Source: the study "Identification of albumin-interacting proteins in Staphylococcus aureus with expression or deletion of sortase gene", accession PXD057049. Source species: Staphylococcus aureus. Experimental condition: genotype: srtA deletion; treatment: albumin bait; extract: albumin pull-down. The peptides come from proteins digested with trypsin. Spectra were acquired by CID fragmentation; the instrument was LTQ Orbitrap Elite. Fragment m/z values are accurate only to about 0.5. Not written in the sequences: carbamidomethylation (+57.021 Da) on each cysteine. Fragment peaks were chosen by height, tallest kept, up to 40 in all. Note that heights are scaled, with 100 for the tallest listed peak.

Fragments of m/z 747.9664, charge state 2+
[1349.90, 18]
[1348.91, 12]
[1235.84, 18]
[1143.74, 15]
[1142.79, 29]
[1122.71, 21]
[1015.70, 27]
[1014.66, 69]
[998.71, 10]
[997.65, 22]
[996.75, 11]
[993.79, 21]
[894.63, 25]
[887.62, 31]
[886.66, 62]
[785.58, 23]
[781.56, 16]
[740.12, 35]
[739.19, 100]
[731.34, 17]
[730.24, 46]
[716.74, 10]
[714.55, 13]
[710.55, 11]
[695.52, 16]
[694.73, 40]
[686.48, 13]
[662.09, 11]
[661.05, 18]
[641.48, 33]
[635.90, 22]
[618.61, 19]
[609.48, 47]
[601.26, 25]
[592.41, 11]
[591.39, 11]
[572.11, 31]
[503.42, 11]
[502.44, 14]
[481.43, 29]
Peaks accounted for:
y4 502.44
y6 714.55
y7 785.58
y8 886.66
y9 1014.66
y10 1142.79
y10 2+ 572.11
y11 2+ 635.90
b4 481.43
b5 609.48
b6 710.55
b7 781.56
b8 894.63
b9 993.79
b10 1122.71
b11 1235.84
b11 2+ 618.61
b12 1348.91
y9-H2O 996.75
y9-NH3 997.65
b5-H2O 591.39
b5-NH3 592.41
parent-H2O 2+ 739.19
y8 iso1 887.62
y9-NH3 iso1 998.71
y9 iso1 1015.70
y10 iso1 1143.74
Suggested sequence: (pyro)-QIKKQTALVELLK
Reliability: almost certain
PTMs: cyclisation to pyroglutamate on the N-terminus
Chemical formula: C69H123N17O19
Theoretical neutral mass: 1493.9181 Da
Mass error: +0.1 ppm
Matched intensity: 71%
Cleavages seen: 11 of 12
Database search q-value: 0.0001
Order not fixed by the main ion series: Q1-I2